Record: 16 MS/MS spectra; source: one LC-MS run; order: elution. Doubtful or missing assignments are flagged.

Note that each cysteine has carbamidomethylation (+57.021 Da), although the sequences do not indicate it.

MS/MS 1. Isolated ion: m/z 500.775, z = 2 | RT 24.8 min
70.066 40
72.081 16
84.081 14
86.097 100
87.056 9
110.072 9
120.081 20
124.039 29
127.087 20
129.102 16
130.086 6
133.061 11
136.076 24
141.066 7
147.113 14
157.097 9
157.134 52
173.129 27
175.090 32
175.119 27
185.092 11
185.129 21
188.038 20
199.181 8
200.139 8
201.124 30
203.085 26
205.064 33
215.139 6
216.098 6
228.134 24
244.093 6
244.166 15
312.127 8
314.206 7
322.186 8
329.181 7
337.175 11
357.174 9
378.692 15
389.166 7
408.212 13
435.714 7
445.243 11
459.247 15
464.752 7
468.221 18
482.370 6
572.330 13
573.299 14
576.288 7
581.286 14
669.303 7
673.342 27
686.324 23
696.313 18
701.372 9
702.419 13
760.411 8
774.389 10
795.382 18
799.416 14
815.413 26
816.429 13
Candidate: ALNELHFR isolated at M+1
Est. probability: 99%
Organism: Psylliodes chrysocephalus | Order taken from the database: none
Ions assigned: 86.097 is immonium L/I; 87.056 is immonium N; 110.072 is immonium H; 120.081 is immonium F; 157.134 is a2; 175.119 is y1; 185.129 is b2; 322.186 is y2; 357.174 is internal LNE; 408.212 is y6++; 459.247 is y3; 464.752 is y7++; 572.330 is y4; 701.372 is y5; 815.413 is y6

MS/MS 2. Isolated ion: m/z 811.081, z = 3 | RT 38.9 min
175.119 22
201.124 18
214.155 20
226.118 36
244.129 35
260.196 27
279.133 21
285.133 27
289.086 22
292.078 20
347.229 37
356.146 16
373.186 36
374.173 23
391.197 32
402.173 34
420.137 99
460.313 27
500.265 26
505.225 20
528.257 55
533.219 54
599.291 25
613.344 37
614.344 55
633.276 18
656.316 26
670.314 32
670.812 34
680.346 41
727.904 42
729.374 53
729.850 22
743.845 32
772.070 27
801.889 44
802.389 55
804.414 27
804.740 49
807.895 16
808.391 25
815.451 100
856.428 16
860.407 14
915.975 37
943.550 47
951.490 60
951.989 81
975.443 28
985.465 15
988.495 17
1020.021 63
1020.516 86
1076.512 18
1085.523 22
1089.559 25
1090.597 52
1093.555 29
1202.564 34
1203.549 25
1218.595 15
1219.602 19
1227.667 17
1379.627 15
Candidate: DKFHANFDVQHFKPEEISIK isolated at M+2
Est. probability: 99%
Organism: Psylliodes chrysocephalus | Order taken from the database: N6-F7, V9-Q10, I19-K20
Ions assigned: 201.124 is internal IS; 226.118 is b2-H2O; 244.129 is b2; 260.196 is y2; 285.133 is internal FH; 347.229 is y3; 356.146 is internal PEE; 373.186 is b3-H2O; 374.173 is b3-NH3; 391.197 is b3; 460.313 is y4; 500.265 is a4; 528.257 is b4; 599.291 is b5; 614.344 is y10++; 670.314 is b11++; 670.812 is b11++ isotope; 680.346 is y17+++; 727.904 is y12++; 729.374 is y18+++; 743.845 is b12++; 772.070 is y19+++; 804.414 is precursor-H2O+++; 804.740 is precursor-NH3+++; 807.895 is b13++; 808.391 is b13++ isotope; 815.451 is y7; 856.428 is b14++; 860.407 is b7; 915.975 is y15++; 943.550 is y8; 951.490 is y16++; 951.989 is y16++ isotope; 975.443 is b8; 985.465 is b16++; 1020.021 is y17++; 1020.516 is y17++ isotope; 1076.512 is b18-H2O++; 1085.523 is b18++; 1093.555 is y18++; 1202.564 is b10; 1227.667 is y10

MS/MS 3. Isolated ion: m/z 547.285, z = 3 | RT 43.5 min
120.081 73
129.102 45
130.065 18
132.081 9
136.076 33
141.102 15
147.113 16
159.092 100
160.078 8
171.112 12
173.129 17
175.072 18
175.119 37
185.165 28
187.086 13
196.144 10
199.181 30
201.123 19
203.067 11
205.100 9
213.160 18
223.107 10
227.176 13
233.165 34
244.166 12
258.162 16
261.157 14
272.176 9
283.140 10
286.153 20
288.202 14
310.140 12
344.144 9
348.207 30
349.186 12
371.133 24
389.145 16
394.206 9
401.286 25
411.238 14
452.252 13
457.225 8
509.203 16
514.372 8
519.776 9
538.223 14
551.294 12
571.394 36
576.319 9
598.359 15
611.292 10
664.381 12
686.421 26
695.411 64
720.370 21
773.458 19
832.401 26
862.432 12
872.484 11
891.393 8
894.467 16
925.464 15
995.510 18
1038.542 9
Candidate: DSWVIIDDPPEKPK isolated at M+1
Est. probability: 99%
Organism: Psylliodes chrysocephalus | Order taken from the database: D1-S2, P10-K12
Ions assigned: 129.102 is y1-H2O; 147.113 is y1; 159.092 is immonium W; 175.072 is a2; 203.067 is b2; 244.166 is y2; 310.140 is internal DPP; 344.144 is internal IDD; 348.207 is y6++; 371.133 is b3-H2O; 389.145 is b3; 452.252 is internal PPEK; 519.776 is y9++; 576.319 is y10++; 598.359 is y5; 695.411 is y6; 925.464 is y8; 1038.542 is y9

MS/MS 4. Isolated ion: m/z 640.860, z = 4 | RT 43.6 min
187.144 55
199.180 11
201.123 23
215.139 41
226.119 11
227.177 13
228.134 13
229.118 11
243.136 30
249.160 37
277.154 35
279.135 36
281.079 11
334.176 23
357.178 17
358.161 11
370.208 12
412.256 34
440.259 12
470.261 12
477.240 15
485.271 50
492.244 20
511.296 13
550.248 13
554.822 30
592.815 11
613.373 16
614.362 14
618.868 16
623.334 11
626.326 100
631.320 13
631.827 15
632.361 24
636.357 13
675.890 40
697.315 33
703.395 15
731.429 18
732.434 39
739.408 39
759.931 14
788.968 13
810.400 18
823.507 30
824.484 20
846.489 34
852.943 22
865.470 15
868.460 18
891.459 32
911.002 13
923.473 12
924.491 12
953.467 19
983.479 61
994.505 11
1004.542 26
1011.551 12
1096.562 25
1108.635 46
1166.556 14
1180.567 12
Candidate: RPSVADLEDLINKPSTPLKPSGPK isolated at M+1
Est. probability: 99%
Organism: Psylliodes chrysocephalus | Order taken from the database: R1-V4, P14-T16, P17-L18, P20-K24
Ions assigned: 199.180 is internal LI-CO; 201.123 is internal DL-CO; 227.177 is internal LI; 228.134 is internal IN; 229.118 is internal DL; 243.136 is y5++; 358.161 is internal DLE; 370.208 is b7++; 412.256 is y8++; 440.259 is b4; 485.271 is y5; 492.244 is b9++; 511.296 is b5; 554.822 is y11++; 613.373 is y6; 618.868 is y12++; 626.326 is b6; 636.357 is precursor-NH3++++; 675.890 is y13++; 732.434 is y14++; 739.408 is b7; 788.968 is y15++; 823.507 is y8; 846.489 is y16++; 868.460 is b8; 911.002 is y17++; 983.479 is b9; 1096.562 is b10; 1108.635 is y11

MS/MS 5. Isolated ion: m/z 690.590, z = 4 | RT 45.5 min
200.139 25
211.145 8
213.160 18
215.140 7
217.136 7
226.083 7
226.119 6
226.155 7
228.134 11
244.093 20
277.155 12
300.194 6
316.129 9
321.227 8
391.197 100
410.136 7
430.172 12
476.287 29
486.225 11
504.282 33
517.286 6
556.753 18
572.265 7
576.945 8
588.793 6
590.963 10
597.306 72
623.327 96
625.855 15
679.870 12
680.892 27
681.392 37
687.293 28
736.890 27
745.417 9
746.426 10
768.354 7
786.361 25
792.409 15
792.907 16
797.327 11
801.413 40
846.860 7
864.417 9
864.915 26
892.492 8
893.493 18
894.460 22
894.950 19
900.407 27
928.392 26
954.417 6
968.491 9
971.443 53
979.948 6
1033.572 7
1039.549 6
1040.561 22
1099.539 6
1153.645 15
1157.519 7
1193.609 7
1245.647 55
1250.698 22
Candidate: KGEQEDVNAWENIPDYERPVLEK isolated at M+1
Est. probability: 90%
Organism: Psylliodes chrysocephalus | Order taken from the database: K1-E5, P14-D15, Y16-K23
Ions assigned: 430.172 is internal WEN; 486.225 is b9++; 517.286 is y8++; 572.265 is b5; 623.327 is y10++; 679.870 is y11++; 687.293 is b6; 736.890 is y12++; 768.354 is b7-H2O; 786.361 is b7; 792.409 is y13-H2O++; 792.907 is y13-NH3++; 801.413 is y13++; 894.460 is y14++; 900.407 is b8; 954.417 is b9-NH3; 971.443 is b9; 1033.572 is y8; 1157.519 is b10; 1245.647 is y10

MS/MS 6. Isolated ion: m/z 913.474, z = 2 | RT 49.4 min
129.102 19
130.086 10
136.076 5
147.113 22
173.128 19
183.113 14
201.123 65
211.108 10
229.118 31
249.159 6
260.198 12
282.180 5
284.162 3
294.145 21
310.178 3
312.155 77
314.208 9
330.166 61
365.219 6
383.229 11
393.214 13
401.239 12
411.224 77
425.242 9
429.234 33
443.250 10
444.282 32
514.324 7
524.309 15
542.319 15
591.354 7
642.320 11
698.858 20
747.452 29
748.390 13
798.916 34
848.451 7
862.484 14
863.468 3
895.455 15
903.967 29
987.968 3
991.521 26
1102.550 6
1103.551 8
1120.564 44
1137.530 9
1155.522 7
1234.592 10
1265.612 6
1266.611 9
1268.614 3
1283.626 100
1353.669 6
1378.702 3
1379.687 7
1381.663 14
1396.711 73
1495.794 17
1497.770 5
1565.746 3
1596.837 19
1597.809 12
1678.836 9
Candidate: EVTVLYEEDRFPSLK isolated at M+1
Est. probability: 99%
Organism: Psylliodes chrysocephalus | Order taken from the database: P12-S13
Ions assigned: 129.102 is y1-H2O; 130.086 is y1-NH3; 136.076 is immonium Y; 147.113 is y1; 201.123 is a2; 211.108 is b2-H2O; 229.118 is b2; 260.198 is y2; 312.155 is b3-H2O; 314.208 is internal TVL; 330.166 is b3; 401.239 is a4; 411.224 is b4-H2O; 429.234 is b4; 444.282 is y4; 514.324 is a5; 524.309 is b5-H2O; 542.319 is b5; 591.354 is y5; 642.320 is y10++; 698.858 is y11++; 747.452 is y6; 748.390 is y12++; 798.916 is y13++; 848.451 is y14++; 862.484 is y7; 903.967 is precursor-H2O++; 991.521 is y8; 1102.550 is y9-H2O; 1103.551 is y9-H2O isotope; 1120.564 is y9; 1234.592 is b10; 1265.612 is y10-H2O; 1266.611 is y10-NH3; 1283.626 is y10; 1353.669 is a11; 1378.702 is y11-H2O; 1379.687 is y11-NH3; 1381.663 is b11; 1396.711 is y11; 1565.746 is b13; 1596.837 is y13; 1678.836 is b14

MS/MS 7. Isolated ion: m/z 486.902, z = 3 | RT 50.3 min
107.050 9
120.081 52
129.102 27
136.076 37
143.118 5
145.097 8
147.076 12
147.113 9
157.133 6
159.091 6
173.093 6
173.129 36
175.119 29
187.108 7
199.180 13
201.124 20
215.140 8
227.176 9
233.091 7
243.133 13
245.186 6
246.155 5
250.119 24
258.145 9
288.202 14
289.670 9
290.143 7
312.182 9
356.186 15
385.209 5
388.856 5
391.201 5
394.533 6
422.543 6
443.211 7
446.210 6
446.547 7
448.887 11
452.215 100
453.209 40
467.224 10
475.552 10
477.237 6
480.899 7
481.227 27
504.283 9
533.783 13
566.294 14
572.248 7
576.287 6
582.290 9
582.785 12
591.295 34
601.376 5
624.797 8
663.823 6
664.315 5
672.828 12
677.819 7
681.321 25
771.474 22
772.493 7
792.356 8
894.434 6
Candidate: NYDLVLSAQEIR with a calcium ion in place of two protons (+37.947 Da); the site is not settled
Est. probability: 90%
Organism: Psylliodes chrysocephalus
Ions assigned: 136.076 is immonium Y; 175.119 is y1; 250.119 is a2; 288.202 is y2; 394.533 is y10+++; 448.887 is y11+++; 477.237 is y8++; 480.899 is precursor-H2O+++; 481.227 is precursor-NH3+++; 533.783 is y9++; 582.290 is y10-H2O++; 582.785 is y10-NH3++; 591.295 is y10++; 663.823 is y11-H2O++; 664.315 is y11-NH3++; 672.828 is y11++

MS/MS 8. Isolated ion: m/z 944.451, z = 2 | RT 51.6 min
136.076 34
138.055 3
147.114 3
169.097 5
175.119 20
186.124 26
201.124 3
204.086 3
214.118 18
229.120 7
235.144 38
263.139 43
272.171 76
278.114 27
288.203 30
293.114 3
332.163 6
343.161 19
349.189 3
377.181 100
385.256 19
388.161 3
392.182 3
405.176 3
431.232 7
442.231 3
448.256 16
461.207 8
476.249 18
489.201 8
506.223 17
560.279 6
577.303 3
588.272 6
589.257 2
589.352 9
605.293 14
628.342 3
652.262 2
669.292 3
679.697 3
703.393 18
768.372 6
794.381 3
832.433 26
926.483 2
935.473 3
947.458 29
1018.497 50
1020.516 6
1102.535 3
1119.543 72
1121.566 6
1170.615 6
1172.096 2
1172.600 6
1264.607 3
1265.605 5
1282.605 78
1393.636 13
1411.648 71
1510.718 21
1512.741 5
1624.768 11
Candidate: VYNVEYTADENGFIPR isolated at M+1
Est. probability: 99%
Organism: Psylliodes chrysocephalus | Order taken from the database: V1-Y2, G12-F13
Ions assigned: 136.076 is immonium Y; 175.119 is y1; 186.124 is internal NV-CO; 201.124 is internal VE-CO; 214.118 is internal NV; 229.120 is internal VE; 235.144 is a2; 263.139 is b2; 272.171 is y2; 278.114 is internal YN; 293.114 is internal EY; 343.161 is internal NVE; 349.189 is a3; 377.181 is b3; 385.256 is y3; 392.182 is internal VEY; 448.256 is a4; 476.249 is b4; 506.223 is internal YNVE; 560.279 is y10++; 588.272 is b5-NH3; 589.352 is y5; 605.293 is b5; 703.393 is y6; 832.433 is y7; 947.458 is y8; 1018.497 is y9; 1119.543 is y10; 1264.607 is y11-H2O; 1265.605 is y11-H2O isotope; 1282.605 is y11; 1393.636 is y12-H2O; 1411.648 is y12; 1510.718 is y13; 1624.768 is y14

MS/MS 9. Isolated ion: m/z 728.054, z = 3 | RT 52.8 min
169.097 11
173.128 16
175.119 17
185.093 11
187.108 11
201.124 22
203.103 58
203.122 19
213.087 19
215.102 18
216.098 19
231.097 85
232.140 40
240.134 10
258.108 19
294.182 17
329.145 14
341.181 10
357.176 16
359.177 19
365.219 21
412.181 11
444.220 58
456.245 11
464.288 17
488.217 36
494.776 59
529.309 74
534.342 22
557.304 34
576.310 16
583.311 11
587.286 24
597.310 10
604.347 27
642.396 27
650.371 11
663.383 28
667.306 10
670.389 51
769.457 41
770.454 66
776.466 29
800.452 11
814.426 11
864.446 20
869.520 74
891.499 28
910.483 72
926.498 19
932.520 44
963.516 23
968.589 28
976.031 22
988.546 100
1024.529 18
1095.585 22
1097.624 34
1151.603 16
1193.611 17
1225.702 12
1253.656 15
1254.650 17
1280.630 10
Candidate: TEVSKDKLEYPDIEFLVR isolated at M+1
Est. probability: 99%
Organism: Psylliodes chrysocephalus | Order taken from the database: T1-E2, S4-E9, F15-V17
Ions assigned: 175.119 is y1; 203.103 is a2; 213.087 is b2-H2O; 231.097 is b2; 494.776 is y8++; 534.342 is y4; 576.310 is y9++; 597.310 is b10++; 663.383 is y5; 776.466 is y6; 891.499 is y7; 926.498 is y15++; 976.031 is y16++; 988.546 is y8; 1151.603 is y9; 1193.611 is b10

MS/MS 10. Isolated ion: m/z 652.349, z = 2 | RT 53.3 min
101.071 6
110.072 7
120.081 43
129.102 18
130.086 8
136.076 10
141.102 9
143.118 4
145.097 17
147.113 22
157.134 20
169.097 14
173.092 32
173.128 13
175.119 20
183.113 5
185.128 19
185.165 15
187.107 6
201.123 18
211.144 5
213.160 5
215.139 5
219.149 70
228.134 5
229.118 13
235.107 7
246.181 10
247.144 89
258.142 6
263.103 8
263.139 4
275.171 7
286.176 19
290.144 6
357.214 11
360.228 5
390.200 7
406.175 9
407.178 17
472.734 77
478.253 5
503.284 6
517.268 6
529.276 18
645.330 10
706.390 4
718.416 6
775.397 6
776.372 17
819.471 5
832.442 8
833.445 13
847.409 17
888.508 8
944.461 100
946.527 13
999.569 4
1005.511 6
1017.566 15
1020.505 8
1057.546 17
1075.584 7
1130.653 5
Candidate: AIVGASLN(+0.98)DIMAK
Est. probability: 45%
Close rivals: TANALSQDDIKK 15%
Different peptides fit this precursor.
Ions assigned (first sequence): 129.102 is y1-H2O; 130.086 is y1-NH3; 147.113 is y1; 157.134 is a2; 185.128 is b2; 201.123 is y2-NH3; 1020.505 is y10

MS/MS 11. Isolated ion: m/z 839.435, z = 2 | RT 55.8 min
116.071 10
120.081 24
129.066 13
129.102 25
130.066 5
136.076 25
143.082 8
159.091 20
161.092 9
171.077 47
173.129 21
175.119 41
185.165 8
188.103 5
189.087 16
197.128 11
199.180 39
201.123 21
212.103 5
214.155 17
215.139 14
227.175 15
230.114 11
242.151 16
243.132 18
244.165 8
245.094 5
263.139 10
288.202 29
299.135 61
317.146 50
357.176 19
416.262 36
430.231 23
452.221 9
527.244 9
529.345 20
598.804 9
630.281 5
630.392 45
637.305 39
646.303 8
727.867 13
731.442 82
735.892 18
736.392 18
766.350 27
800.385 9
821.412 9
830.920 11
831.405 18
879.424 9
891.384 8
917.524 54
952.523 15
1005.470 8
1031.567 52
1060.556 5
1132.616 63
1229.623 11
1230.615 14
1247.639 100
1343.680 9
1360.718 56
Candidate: STQLDTNWTTLQLR isolated at M+1
Est. probability: 99%
Organism: Psylliodes chrysocephalus | Order taken from the database: S1-T2
Ions assigned: 159.091 is immonium W; 161.092 is a2; 171.077 is b2-H2O; 175.119 is y1; 189.087 is b2; 197.128 is internal TL-H2O; 212.103 is internal TQ-H2O; 214.155 is internal QL-CO; 215.139 is internal TL; 230.114 is internal TQ; 242.151 is internal QL; 288.202 is y2; 299.135 is b3-H2O; 317.146 is b3; 357.176 is internal QLD; 416.262 is y3; 430.231 is b4; 527.244 is b5-H2O; 529.345 is y4; 630.392 is y5; 646.303 is b6; 731.442 is y6; 735.892 is y12-H2O++; 736.392 is y12-H2O++ isotope; 917.524 is y7; 1031.567 is y8; 1132.616 is y9; 1229.623 is y10-H2O; 1230.615 is y10-NH3; 1247.639 is y10; 1360.718 is y11

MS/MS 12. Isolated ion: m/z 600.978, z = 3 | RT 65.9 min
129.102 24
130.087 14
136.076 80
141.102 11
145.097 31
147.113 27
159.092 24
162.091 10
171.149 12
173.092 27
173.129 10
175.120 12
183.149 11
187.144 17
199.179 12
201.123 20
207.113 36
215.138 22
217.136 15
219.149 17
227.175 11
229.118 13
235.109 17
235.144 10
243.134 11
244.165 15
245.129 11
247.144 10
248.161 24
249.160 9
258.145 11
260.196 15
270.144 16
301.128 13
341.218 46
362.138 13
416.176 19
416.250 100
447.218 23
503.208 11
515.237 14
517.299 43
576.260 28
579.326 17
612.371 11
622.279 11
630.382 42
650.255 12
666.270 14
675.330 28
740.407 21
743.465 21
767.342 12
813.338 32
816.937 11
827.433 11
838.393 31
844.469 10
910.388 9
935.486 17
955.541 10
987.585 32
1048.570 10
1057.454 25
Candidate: FSFMHYPFILTPATK isolated at M+1
Est. probability: 99%
Organism: Psylliodes chrysocephalus | Order taken from the database: F1-S2, F3-Y6, P12-A13
Ions assigned: 129.102 is y1-H2O; 130.087 is y1-NH3; 136.076 is immonium Y; 147.113 is y1; 207.113 is a2; 235.109 is b2; 248.161 is y2; 270.144 is internal TPA; 416.176 is internal FMH; 416.250 is y4; 503.208 is internal SFMH; 517.299 is y5; 612.371 is y6-H2O; 630.382 is y6; 743.465 is y7; 813.338 is b6; 910.388 is b7; 987.585 is y9; 1057.454 is b8

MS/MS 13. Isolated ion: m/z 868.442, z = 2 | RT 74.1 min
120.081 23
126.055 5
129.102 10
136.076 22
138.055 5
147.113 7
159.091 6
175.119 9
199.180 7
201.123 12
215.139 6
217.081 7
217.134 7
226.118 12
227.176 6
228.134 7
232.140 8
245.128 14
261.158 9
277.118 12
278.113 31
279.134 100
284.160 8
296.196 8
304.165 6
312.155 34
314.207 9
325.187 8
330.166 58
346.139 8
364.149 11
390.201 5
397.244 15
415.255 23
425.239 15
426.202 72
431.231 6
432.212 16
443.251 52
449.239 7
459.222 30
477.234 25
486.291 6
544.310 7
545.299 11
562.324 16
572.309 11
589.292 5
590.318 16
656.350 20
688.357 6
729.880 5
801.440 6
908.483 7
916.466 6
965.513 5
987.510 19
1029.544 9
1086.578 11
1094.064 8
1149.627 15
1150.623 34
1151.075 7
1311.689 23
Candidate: YNFPQVADLVLQ(+0.98)DGR
Est. probability: 85%
Organism: Psylliodes chrysocephalus | Order taken from the database: Y1-N2, P4-Q5, L11-D13
Ions assigned: 120.081 is immonium F; 136.076 is immonium Y; 175.119 is y1; 232.140 is y2; 278.113 is b2; 589.292 is y5; 656.350 is y12++; 688.357 is y6; 729.880 is y13++; 801.440 is y7; 916.466 is y8; 987.510 is y9; 1086.578 is y10; 1311.689 is y12

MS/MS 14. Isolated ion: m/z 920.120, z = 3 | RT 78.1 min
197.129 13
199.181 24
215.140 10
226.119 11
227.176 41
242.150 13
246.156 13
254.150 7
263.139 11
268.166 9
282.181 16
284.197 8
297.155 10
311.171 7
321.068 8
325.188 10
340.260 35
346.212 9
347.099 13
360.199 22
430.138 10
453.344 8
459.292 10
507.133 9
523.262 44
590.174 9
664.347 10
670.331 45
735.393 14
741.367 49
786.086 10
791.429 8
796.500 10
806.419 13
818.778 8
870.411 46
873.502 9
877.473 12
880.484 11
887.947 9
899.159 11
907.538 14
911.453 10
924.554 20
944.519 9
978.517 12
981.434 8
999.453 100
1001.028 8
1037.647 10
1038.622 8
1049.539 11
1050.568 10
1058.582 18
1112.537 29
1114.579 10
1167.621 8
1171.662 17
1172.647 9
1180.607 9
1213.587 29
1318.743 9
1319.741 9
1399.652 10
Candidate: ILLLTNQGALCCGETIEEAFYNAR isolated at M+2
Est. probability: 99%
Organism: Psylliodes chrysocephalus | Order taken from the database: T5-Q7, G8-A9, L10-C12, G13-E14, A23-R24
Ions assigned: 197.129 is internal LT-H2O; 199.181 is a2; 215.140 is internal LT; 227.176 is b2; 242.150 is internal GAL; 246.156 is y2; 321.068 is internal CC; 340.260 is b3; 360.199 is y3; 453.344 is b4; 507.133 is internal CCGE; 523.262 is y4; 670.331 is y5; 741.367 is y6; 796.500 is b7; 870.411 is y7; 924.554 is b9; 981.434 is y8-H2O; 999.453 is y8; 1112.537 is y9; 1213.587 is y10; 1399.652 is y12

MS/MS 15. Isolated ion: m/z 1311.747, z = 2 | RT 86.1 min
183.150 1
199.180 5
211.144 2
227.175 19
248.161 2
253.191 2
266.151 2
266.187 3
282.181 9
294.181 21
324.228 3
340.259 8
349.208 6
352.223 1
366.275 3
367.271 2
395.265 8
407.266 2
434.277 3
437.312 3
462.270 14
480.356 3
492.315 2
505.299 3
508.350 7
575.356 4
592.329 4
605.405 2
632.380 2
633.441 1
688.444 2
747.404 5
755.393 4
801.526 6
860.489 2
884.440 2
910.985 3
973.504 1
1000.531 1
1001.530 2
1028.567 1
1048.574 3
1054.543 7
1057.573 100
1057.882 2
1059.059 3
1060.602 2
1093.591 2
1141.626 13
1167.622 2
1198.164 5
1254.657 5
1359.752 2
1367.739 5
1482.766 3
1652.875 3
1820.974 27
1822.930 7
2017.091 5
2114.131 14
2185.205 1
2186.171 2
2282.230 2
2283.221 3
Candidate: ILLPAPPVPAGLDISIGLEYSGVTTK isolated at M+1
Est. probability: 99%
Organism: Psylliodes chrysocephalus | Order taken from the database: P7-V8, P9-A10, G11-L12, G17-L18, G22-V23, T25-K26
Ions assigned: 183.150 is internal LP-CO; 199.180 is a2; 211.144 is internal LP; 227.175 is b2; 248.161 is y2; 266.151 is internal PAP; 282.181 is internal LPA; 294.181 is internal PPV; 324.228 is internal LLP; 340.259 is b3; 349.208 is y3; 395.265 is internal LLPA; 437.312 is b4; 462.270 is internal PAPPV; 480.356 is a5; 505.299 is y5; 508.350 is b5; 592.329 is y6; 605.405 is b6; 755.393 is y7; 801.526 is b8; 884.440 is y8; 910.985 is y18++; 1000.531 is y20-NH3++; 1048.574 is y21-H2O++; 1054.543 is y10; 1057.573 is y21++; 1141.626 is y23++; 1167.622 is y11; 1198.164 is y24++; 1254.657 is y12; 1367.739 is y13; 1482.766 is y14; 1652.875 is y16; 1820.974 is y18; 2017.091 is y20; 2114.131 is y21; 2282.230 is y23; 2283.221 is y23 isotope

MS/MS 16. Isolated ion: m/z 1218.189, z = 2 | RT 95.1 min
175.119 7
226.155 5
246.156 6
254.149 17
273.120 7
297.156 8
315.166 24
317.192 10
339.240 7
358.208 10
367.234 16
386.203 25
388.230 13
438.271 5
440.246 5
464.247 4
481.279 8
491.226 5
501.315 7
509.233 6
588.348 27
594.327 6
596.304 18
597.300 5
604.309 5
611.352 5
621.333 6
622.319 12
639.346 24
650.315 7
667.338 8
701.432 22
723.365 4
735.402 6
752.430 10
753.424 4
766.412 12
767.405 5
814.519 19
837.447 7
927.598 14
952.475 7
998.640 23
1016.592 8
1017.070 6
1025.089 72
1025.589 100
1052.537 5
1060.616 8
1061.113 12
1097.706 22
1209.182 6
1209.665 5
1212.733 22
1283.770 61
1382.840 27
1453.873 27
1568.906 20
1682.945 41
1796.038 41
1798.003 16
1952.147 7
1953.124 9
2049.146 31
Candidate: LSNAPGVLNDAVADVALLLSLAAAR isolated at M+1
Est. probability: 99%
Organism: Psylliodes chrysocephalus | Order taken from the database: L1-N3, P5-V7
Ions assigned: 175.119 is y1; 246.156 is y2; 254.149 is internal PGV; 273.120 is internal SNA; 297.156 is b3-H2O; 315.166 is b3; 317.192 is y3; 358.208 is a4; 367.234 is internal PGVL; 386.203 is b4; 388.230 is y4; 481.279 is internal PGVLN; 501.315 is y5; 588.348 is y6; 596.304 is internal PGVLND; 611.352 is a7; 621.333 is b7-H2O; 622.319 is b7-NH3; 639.346 is b7; 701.432 is y7; 735.402 is b8-NH3; 752.430 is b8; 814.519 is y8; 927.598 is y9; 998.640 is y10; 1025.089 is y21++; 1025.589 is y21++ isotope; 1052.537 is b11; 1060.616 is y22++; 1061.113 is y22++ isotope; 1097.706 is y11; 1209.182 is precursor-NH3++; 1212.733 is y12; 1283.770 is y13; 1382.840 is y14; 1453.873 is y15; 1568.906 is y16; 1682.945 is y17; 1796.038 is y18

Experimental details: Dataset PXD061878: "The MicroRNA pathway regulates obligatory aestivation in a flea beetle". The biological material was derived from Psylliodes chrysocephalus. Sample details: material: whole body, adult females (pool of 4). Enzyme: trypsin. Tandem mass spectra were obtained on Q Exactive by means of HCD fragmentation.